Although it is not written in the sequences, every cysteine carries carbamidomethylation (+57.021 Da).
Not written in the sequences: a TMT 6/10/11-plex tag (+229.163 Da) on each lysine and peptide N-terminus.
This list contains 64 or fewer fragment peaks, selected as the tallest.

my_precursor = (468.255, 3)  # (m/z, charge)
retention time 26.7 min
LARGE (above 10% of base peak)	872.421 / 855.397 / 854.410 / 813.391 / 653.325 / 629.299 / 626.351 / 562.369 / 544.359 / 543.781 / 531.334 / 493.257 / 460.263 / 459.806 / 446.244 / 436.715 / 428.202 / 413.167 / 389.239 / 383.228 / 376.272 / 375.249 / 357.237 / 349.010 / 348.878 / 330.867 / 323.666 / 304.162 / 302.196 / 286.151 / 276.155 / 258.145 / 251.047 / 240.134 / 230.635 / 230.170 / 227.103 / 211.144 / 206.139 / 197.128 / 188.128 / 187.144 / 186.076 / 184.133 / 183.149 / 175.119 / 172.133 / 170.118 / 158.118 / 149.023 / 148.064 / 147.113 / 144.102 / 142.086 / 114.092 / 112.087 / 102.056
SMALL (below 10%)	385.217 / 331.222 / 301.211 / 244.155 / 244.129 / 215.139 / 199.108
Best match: no confident match
Observed mass: 1401.743 Da

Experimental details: The sample under study is from Mus musculus. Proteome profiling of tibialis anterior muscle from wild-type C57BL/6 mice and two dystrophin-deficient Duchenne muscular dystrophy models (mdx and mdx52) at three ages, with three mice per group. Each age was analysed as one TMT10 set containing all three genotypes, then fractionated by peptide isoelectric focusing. The digest was prepared with trypsin. The measurements used Q Exactive as the mass spectrometer and HCD for fragmentation.